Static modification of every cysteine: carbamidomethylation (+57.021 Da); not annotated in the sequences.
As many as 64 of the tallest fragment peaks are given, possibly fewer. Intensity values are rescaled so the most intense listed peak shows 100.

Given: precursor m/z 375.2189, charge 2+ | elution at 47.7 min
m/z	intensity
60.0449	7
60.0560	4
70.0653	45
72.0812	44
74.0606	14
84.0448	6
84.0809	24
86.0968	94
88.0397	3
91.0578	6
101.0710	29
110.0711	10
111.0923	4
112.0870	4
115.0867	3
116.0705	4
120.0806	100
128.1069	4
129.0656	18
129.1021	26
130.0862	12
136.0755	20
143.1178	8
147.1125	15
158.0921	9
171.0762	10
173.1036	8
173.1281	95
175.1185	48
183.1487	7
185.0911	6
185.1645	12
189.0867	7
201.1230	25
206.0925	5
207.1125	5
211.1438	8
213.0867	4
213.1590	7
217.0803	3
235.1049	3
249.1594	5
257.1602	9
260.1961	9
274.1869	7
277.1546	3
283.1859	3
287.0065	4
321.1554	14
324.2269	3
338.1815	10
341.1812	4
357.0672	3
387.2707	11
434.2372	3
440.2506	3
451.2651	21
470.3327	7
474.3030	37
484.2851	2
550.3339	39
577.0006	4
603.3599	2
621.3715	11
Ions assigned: 60.04 (imm S); 72.08 (imm V); 86.10 (imm L/I); 101.07 (a2); 112.09 (imm R-NH3); 120.08 (imm F); 129.07 (b2); 158.09 (y1-NH3); 173.13 (SI-CO internal); 175.12 (y1); 185.16 (IV-CO internal); 201.12 (SI internal); 207.11 (FS-CO internal); 213.16 (IV internal); 235.10 (FS internal); 257.16 (y2-NH3); 274.19 (y2); 387.27 (y3); 474.30 (y4); 603.36 (y5-H2O); 621.37 (y5)
Proposed peptide: GAFSIVR (very high)
PTMs: none | Formula: C34H56N10O9 | Theoretical neutral mass: 748.4232 Da | Mass error: +0.1 ppm | Explained intensity: 59% | Bonds covered: 5 of 6 | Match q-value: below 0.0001 | Residues the ladder does not order: G1-A2

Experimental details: The sample was taken from Schistosoma mansoni. Recorded for this sample: material: male posterior third (back end); time: adult, 45 days after mouse infection; sex: male. The proteins had been digested by trypsin.